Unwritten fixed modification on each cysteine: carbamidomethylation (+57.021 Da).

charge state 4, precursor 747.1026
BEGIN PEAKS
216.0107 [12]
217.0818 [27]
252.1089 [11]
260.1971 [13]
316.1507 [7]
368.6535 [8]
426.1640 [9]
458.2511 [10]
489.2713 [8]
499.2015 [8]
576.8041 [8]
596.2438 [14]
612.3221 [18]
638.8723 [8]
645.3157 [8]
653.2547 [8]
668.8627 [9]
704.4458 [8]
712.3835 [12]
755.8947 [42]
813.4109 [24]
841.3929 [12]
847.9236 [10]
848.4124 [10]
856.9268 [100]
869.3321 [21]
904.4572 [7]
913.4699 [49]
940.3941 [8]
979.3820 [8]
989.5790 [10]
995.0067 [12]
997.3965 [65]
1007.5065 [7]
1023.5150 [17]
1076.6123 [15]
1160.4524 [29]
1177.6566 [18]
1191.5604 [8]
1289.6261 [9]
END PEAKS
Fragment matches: 217.08 = internal TD; 252.11 = b2; 316.15 = internal LSD; 368.65 = b8-H2O(2+); 426.16 = b9-H2O(2+); 458.25 = y3; 499.20 = b11(2+); 576.80 = y10(2+); 596.24 = b6; 612.32 = y11(2+); 653.25 = b7; 668.86 = y12(2+); 712.38 = y13(2+); 755.89 = y14(2+); 813.41 = y15(2+); 847.92 = y16-H2O(2+); 848.41 = y16-NH3(2+); 856.93 = y16(2+); 869.33 = b9; 904.46 = y17-H2O(2+); 913.47 = y17(2+); 979.38 = b11-H2O; 995.01 = y18(2+); 997.40 = b11; 1023.52 = y19(2+); 1160.45 = b12
Candidate: HNASAN[+0.9840]GTDAGYLSDSSLAAHTASARPWR
Chance of being right: 90%
Lower-ranked matches: none close
Calculated mass: 2984.3761 Da
Precursor mass error: +1.7 ppm
Matched intensity: 79%
Taxon: Echinococcus multilocularis

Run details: Sample species: Echinococcus multilocularis. Sample details: material: metacestode vesicle tissue; method: nanoLC C18, Q Exactive, data-dependent label-free. The peptides come from proteins digested with trypsin. MS/MS fragmentation: HCD.